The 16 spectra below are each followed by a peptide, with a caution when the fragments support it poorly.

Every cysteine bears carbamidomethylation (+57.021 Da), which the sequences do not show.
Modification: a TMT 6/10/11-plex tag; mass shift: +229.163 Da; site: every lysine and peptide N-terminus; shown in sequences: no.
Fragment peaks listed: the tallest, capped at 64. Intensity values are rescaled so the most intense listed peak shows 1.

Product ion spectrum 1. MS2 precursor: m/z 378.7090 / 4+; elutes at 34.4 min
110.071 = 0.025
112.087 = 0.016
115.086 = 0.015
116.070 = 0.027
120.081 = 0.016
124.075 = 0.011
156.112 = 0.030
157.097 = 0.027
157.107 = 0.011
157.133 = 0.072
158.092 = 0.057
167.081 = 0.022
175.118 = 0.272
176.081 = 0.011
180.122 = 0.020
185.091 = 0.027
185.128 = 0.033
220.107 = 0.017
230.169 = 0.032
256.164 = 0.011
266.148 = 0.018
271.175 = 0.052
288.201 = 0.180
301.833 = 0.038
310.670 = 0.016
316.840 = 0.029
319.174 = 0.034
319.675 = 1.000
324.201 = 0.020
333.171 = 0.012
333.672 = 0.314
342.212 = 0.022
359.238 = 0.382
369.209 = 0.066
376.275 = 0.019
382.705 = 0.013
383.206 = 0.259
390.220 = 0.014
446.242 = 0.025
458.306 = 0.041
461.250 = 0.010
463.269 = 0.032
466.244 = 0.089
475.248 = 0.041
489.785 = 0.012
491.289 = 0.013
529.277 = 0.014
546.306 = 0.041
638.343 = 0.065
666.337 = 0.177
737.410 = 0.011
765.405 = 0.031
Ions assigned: none
Putative peptide: no confident match
Precursor neutral mass: 1510.807 Da

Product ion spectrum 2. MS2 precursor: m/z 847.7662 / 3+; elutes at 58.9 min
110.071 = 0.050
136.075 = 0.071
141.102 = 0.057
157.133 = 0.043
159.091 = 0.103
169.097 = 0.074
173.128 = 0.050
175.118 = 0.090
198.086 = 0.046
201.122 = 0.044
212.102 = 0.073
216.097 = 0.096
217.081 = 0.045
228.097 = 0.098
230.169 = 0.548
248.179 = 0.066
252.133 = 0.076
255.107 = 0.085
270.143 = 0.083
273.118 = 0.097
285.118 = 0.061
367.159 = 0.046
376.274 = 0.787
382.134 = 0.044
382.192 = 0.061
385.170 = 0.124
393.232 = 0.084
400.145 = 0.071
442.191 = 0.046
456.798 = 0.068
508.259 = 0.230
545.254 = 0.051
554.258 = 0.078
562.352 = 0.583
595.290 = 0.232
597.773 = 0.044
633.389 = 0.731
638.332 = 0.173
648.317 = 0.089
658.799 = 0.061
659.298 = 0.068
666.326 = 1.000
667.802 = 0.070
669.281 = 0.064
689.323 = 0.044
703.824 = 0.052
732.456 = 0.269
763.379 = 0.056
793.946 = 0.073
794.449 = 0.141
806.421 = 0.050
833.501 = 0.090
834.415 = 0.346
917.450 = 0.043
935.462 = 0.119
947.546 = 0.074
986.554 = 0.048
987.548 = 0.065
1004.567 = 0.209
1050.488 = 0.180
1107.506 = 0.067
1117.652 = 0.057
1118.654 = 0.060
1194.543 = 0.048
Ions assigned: none
Putative peptide: unknown
Precursor neutral mass: 2540.277 Da

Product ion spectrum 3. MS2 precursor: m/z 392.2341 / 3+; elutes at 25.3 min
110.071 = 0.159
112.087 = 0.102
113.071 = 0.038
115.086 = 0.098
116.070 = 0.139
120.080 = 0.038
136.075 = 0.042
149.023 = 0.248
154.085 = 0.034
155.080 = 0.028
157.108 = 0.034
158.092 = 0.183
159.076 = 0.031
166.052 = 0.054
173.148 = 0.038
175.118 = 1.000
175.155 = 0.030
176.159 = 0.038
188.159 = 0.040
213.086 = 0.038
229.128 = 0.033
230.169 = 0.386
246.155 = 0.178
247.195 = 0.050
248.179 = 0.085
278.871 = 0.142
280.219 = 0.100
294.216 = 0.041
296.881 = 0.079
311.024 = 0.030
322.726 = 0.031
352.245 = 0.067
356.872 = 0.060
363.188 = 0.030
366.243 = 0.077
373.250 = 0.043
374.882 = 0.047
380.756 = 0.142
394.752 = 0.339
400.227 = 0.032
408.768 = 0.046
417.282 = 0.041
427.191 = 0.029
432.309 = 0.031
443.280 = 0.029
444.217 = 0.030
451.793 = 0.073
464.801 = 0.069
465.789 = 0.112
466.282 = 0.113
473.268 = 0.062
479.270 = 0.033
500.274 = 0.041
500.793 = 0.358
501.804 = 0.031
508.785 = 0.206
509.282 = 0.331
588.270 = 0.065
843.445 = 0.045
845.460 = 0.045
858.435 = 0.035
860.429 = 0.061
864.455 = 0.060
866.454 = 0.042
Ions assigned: 112.087: imm R-NH3, 157.108: y1-H2O, 158.092: y1-NH3, 175.118: y1, 230.169: tag ion, 294.216: b1++, 322.726: b2++, 366.243: b3++, 394.752: b4++, 427.191: y4-NH3, 443.280: b5++, 444.217: y4, 500.793: b6++, 588.270: y6
Putative peptide: KGSGPDR
Confidence: favoured, 80%
Precursor neutral mass: 1173.680 Da

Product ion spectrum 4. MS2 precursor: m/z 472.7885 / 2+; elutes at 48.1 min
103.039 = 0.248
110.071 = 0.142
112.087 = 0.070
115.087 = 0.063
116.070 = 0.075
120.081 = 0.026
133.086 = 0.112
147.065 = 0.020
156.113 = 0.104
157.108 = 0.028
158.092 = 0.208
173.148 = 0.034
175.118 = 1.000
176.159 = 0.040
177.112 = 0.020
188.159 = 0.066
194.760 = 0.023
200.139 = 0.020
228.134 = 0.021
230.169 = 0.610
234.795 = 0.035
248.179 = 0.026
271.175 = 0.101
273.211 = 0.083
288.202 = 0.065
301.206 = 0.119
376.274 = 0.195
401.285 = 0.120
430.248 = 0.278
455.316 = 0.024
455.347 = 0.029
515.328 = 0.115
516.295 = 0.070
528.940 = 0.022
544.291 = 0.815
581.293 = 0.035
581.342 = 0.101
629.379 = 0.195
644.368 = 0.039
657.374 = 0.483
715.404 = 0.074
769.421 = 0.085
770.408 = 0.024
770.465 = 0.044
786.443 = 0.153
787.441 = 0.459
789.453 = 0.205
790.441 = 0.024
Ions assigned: 112.087: imm R-NH3, 157.108: y1-H2O, 158.092: y1-NH3, 175.118: y1, 230.169: tag ion, 271.175: y2-NH3, 273.211: a1, 288.202: y2, 301.206: b1, 401.285: y3, 516.295: a4, 544.291: b4, 629.379: a5, 644.368: y6, 657.374: b5, 770.465: b6
Putative peptide: AAGDLLR
Confidence: outside chance, 25%
Precursor neutral mass: 943.562 Da

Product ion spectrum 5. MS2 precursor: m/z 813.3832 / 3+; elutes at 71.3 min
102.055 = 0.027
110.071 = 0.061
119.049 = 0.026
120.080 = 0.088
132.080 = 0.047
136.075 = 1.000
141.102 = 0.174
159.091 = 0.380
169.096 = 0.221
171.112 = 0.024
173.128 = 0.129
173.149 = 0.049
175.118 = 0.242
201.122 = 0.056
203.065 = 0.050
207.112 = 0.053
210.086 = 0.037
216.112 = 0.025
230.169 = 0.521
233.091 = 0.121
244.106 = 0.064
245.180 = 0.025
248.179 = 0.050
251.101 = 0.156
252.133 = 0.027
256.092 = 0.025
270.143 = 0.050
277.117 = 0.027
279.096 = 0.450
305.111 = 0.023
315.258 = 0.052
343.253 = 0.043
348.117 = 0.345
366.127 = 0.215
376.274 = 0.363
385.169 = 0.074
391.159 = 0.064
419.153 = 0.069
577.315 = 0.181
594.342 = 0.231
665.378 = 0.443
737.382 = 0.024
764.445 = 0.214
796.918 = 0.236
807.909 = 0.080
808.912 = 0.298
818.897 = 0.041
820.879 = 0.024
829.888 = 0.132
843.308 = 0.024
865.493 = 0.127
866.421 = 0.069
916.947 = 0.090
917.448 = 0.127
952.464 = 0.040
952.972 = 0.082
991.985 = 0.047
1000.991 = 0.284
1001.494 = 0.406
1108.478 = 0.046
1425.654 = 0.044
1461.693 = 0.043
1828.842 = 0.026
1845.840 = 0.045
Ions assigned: none
Putative peptide: not identified
Precursor neutral mass: 2437.128 Da

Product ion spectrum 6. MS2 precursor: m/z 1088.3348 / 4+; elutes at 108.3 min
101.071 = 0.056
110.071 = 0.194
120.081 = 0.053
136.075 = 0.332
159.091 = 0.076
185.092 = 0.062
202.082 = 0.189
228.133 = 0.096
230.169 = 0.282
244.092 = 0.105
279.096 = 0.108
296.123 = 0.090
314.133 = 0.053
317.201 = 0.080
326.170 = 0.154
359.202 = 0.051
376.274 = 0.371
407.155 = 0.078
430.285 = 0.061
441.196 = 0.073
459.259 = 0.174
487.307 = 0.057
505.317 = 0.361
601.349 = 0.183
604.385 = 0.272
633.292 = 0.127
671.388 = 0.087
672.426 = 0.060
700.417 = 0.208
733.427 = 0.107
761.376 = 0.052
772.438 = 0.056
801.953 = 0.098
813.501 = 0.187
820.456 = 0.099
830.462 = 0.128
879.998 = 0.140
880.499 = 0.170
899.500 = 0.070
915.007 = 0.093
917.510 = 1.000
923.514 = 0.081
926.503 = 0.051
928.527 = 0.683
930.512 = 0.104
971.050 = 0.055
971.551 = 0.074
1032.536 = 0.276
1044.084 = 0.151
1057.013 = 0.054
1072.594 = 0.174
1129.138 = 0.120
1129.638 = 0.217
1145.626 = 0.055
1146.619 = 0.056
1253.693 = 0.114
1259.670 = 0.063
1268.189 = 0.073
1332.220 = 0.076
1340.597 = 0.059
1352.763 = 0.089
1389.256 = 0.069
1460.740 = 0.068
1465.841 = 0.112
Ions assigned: none
Putative peptide: unassigned
Precursor neutral mass: 4349.310 Da

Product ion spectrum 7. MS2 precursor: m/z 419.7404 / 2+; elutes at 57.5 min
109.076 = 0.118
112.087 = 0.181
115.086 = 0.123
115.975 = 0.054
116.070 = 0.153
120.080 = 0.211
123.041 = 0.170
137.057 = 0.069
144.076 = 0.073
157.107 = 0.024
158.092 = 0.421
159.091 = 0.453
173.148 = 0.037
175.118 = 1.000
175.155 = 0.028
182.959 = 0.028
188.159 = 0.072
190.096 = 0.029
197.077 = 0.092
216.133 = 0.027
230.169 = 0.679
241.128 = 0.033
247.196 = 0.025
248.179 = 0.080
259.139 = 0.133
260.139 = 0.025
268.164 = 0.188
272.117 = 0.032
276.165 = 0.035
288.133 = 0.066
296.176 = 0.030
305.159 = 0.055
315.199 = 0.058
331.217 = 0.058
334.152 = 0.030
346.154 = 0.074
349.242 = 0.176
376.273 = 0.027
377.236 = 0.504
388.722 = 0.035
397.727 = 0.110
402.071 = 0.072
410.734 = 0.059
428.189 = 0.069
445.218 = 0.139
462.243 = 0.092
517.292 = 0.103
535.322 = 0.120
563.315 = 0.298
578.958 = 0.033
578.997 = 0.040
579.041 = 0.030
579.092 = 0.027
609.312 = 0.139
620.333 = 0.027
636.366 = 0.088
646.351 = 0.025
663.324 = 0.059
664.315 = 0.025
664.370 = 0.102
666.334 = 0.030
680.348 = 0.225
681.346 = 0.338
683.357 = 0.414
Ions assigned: none
Putative peptide: not identified
Precursor neutral mass: 837.466 Da

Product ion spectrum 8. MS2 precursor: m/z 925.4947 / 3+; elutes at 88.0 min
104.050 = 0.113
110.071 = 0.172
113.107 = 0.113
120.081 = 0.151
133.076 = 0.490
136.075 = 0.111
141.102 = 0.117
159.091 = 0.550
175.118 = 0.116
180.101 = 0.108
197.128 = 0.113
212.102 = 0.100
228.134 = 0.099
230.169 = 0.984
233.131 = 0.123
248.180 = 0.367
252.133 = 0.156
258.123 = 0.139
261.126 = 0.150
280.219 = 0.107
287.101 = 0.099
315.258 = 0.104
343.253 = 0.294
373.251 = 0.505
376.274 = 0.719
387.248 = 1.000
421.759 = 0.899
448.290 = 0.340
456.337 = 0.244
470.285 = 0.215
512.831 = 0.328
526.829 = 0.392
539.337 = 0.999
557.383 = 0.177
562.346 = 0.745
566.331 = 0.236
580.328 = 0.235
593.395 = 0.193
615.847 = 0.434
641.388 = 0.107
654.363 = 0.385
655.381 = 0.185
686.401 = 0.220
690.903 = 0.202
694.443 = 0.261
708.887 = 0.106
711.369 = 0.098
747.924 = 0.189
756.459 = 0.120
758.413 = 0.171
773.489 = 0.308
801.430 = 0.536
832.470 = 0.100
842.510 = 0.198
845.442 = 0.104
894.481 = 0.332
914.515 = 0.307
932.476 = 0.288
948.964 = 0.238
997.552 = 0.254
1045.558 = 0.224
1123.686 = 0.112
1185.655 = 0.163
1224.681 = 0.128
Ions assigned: none
Putative peptide: none found
Precursor neutral mass: 2773.462 Da

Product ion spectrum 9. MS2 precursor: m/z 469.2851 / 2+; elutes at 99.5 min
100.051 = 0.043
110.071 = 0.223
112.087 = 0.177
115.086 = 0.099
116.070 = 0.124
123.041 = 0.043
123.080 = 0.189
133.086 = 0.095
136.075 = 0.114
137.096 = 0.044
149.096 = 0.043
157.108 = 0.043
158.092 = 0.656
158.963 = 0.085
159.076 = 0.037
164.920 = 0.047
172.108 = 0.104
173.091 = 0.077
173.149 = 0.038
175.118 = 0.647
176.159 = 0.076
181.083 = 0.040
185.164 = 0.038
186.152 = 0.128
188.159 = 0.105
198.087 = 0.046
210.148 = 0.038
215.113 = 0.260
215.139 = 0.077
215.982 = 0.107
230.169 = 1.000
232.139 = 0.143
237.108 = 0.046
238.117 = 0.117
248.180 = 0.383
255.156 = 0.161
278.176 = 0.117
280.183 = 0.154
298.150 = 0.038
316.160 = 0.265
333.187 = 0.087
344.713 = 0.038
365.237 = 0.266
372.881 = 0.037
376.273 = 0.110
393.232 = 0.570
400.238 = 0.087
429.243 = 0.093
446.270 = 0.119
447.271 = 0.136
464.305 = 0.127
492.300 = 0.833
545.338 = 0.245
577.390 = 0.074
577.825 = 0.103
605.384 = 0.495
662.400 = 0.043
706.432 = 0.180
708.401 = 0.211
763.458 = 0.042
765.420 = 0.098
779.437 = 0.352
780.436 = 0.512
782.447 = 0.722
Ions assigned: none
Putative peptide: unidentified
Precursor neutral mass: 936.556 Da

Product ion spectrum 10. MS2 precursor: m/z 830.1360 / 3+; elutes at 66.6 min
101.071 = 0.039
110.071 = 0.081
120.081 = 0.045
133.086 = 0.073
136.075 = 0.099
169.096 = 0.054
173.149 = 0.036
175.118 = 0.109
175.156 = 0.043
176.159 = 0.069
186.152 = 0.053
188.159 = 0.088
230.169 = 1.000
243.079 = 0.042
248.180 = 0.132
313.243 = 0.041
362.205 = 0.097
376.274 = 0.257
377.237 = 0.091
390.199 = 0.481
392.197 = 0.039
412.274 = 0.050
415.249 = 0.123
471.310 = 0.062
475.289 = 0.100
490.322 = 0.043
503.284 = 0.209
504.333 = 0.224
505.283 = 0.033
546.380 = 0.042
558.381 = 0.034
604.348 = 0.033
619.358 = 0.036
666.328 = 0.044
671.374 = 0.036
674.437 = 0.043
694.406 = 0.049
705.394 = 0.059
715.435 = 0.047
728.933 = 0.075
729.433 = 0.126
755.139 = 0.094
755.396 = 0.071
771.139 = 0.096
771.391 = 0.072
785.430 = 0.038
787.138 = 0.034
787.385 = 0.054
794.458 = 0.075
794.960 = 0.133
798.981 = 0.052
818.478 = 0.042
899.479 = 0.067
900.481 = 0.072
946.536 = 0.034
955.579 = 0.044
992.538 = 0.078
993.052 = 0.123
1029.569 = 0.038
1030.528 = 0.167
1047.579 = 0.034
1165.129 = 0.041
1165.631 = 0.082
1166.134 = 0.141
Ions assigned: none
Putative peptide: unidentified
Precursor neutral mass: 2487.386 Da

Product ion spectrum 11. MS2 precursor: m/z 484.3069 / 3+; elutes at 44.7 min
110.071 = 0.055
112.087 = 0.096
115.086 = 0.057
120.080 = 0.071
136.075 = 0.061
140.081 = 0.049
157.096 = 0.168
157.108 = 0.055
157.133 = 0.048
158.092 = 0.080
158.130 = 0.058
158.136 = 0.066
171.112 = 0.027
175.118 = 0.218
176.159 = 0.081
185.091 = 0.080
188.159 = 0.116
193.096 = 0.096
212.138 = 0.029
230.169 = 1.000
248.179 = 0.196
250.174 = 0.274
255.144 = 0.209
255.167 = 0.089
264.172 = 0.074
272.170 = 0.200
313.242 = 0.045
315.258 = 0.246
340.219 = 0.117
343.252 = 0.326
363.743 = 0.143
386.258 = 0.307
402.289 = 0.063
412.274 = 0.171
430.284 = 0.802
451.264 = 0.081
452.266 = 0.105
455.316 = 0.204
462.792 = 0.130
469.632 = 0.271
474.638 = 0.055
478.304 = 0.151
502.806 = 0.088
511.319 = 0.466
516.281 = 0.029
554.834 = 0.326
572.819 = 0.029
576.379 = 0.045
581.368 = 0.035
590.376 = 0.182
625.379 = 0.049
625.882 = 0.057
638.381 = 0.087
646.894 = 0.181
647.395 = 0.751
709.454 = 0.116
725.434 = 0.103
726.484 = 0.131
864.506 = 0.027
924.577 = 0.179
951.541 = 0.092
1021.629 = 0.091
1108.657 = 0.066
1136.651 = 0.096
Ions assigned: 112.087: imm R-NH3, 157.096: internal SP-CO, 157.108: y1-H2O, 158.092: y1-NH3, 175.118: y1, 185.091: internal SP, 230.169: tag ion, 255.144: y2-NH3, 272.170: y2, 315.258: a1, 343.252: b1, 363.743: y4++, 402.289: a2, 412.274: b2-H2O, 430.284: b2, 455.316: internal PK, 462.792: y6++, 478.304: parent-H2O+++, 502.806: y7-NH3++, 511.319: y7++, 554.834: y8++, 581.368: b7-H2O++, 590.376: b7++, 709.454: y4-NH3, 725.434: b5, 726.484: y4, 924.577: y6, 1021.629: y7, 1108.657: y8
Putative peptide: ISPPTPKPR
Confidence: probable, 85%
Precursor neutral mass: 1449.899 Da

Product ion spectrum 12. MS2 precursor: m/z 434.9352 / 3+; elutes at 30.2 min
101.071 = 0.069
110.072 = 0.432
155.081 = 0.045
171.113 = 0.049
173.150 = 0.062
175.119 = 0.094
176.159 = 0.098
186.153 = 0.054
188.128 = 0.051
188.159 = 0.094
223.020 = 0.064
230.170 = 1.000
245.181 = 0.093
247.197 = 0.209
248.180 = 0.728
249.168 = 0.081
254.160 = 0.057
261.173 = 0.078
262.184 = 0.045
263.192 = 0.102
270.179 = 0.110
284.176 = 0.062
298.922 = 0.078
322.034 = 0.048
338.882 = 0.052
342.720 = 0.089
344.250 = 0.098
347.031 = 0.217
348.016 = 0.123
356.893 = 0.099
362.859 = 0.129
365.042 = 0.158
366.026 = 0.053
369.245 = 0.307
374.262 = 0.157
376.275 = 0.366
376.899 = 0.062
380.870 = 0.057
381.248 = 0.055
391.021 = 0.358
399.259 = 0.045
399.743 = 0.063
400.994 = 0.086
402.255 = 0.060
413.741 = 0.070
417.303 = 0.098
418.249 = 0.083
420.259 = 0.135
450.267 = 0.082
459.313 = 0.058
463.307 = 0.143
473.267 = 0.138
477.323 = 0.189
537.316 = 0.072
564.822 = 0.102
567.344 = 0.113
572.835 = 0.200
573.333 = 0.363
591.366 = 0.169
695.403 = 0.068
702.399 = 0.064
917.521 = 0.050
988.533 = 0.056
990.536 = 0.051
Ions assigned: 101.071: imm Q, 230.170: tag ion, 284.176: b3-NH3++, 376.275: y1, 413.741: b5++, 459.313: y2-H2O, 477.323: y2, 567.344: b3-NH3, 591.366: y3, 695.403: b4-NH3, 702.399: y4-NH3, 917.521: y6
Putative peptide: RPTQNTK
Confidence: favoured, 80%
Precursor neutral mass: 1301.784 Da

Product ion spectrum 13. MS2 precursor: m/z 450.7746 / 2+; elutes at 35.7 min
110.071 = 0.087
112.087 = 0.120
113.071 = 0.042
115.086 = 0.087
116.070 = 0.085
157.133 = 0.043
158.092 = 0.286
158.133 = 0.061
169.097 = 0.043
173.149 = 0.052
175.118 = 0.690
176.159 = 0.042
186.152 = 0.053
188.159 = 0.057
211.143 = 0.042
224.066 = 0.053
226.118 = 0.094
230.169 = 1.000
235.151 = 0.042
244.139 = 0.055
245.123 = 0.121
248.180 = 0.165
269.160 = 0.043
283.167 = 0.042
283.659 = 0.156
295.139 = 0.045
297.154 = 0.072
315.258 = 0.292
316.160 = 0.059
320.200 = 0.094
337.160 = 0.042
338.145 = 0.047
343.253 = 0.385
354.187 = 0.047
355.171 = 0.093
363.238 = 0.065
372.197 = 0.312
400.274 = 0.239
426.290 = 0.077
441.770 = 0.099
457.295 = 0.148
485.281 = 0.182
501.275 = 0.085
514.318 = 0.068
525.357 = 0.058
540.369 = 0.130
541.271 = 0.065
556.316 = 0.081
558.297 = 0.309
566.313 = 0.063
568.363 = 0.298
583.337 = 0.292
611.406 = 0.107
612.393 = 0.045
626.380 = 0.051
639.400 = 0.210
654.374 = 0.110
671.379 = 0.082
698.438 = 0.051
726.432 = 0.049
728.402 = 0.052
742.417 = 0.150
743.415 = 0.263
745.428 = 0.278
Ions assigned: 112.087: imm R-NH3, 158.092: y1-NH3, 175.118: y1, 226.118: internal GPA, 230.169: tag ion, 244.139: y2-H2O, 245.123: y2-NH3, 297.154: internal GPAA, 315.258: a1, 316.160: y3-NH3, 343.253: b1, 400.274: b2, 441.770: parent-H2O++, 501.275: y5, 540.369: a4, 541.271: y6-NH3, 558.297: y6, 568.363: b4, 611.406: a5, 639.400: b5, 698.438: a6, 726.432: b6
Putative peptide: IGPAASR
Confidence: favoured, 65%
Precursor neutral mass: 899.535 Da

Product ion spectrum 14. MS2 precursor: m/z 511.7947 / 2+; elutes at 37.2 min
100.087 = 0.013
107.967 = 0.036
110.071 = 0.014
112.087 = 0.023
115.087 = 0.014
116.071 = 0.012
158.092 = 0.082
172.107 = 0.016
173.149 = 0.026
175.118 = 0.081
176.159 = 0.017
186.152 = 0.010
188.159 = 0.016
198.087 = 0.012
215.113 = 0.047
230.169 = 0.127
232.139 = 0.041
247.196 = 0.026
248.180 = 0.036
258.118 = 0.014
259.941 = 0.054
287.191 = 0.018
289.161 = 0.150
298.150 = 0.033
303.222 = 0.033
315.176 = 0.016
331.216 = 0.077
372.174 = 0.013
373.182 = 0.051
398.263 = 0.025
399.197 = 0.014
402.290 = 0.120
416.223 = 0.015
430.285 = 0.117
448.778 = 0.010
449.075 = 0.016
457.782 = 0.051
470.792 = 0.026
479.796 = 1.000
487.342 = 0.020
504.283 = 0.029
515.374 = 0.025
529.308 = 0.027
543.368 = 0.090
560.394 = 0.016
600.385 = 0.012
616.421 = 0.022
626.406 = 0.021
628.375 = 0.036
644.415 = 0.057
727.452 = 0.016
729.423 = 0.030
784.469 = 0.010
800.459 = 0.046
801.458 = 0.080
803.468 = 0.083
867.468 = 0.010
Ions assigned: 112.087: imm R-NH3, 158.092: y1-NH3, 175.118: y1, 215.113: y2-NH3, 230.169: tag ion, 232.139: y2, 303.222: a1, 315.176: y3-CH4SO, 331.216: b1, 402.290: a2, 416.223: y4-CH4SO, 430.285: b2, 479.796: parent-CH4SO++, 515.374: a3, 529.308: y5-CH4SO, 543.368: b3, 616.421: a4, 626.406: b4-H2O, 628.375: y6-CH4SO, 644.415: b4, 727.452: b5-CH4SO, 784.469: b6-CH4SO
Putative peptide: TVITM[Oxidation]GR
Confidence: probable, 85%
Organism: Mus musculus
Precursor neutral mass: 1021.575 Da

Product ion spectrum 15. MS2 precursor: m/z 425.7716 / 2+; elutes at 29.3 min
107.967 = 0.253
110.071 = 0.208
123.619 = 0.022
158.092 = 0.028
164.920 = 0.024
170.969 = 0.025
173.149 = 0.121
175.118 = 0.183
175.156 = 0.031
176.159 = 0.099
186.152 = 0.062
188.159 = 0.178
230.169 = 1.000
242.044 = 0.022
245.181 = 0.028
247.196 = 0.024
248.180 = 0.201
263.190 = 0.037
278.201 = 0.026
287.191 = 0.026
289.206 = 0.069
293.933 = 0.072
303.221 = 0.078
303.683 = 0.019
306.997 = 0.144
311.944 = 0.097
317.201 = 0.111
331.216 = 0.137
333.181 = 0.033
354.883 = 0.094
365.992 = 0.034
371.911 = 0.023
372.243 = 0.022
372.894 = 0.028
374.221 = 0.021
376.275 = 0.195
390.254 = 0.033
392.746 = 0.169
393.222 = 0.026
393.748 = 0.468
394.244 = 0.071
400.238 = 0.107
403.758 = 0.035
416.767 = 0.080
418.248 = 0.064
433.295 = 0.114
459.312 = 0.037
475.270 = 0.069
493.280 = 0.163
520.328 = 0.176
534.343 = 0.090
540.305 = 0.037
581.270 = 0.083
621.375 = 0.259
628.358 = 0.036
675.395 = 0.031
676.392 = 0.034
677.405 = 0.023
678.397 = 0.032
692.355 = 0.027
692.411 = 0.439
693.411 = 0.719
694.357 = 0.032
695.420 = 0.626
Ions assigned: none
Putative peptide: unassigned
Precursor neutral mass: 849.529 Da

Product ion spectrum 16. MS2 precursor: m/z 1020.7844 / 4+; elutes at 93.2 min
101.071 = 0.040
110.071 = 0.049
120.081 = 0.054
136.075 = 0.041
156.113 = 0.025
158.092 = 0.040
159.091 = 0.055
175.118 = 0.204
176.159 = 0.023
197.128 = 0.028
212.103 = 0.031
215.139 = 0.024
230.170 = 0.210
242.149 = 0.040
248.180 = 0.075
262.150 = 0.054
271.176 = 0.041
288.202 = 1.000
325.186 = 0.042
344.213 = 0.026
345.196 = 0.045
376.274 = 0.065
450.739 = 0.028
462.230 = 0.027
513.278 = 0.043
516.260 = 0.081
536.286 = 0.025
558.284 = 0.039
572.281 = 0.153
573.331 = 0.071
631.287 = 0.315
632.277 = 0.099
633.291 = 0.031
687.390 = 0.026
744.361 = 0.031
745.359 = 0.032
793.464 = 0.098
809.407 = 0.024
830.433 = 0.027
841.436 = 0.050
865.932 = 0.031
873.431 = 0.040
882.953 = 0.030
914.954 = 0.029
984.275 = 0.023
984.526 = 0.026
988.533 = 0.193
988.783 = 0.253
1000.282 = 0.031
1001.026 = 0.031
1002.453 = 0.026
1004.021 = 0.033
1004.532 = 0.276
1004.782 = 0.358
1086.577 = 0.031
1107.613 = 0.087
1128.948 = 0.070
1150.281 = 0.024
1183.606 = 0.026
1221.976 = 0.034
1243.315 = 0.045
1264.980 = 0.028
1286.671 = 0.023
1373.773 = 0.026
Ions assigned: none
Putative peptide: no confident match
Precursor neutral mass: 4079.108 Da

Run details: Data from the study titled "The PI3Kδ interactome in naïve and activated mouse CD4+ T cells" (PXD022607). The analysed material came from Mus musculus. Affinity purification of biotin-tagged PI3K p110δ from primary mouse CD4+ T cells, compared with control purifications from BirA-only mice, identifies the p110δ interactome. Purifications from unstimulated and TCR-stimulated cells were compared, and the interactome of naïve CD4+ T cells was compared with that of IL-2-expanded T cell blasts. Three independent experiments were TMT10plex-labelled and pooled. Conditions of this sample: material: CD4+ T cell blasts; extract: streptavidin affinity purification; mixed: p110δ-AviTag vs control pull-down, unstimulated vs TCR-stimulated. Protease: trypsin. Fragmentation: HCD; instrument: Q Exactive Plus.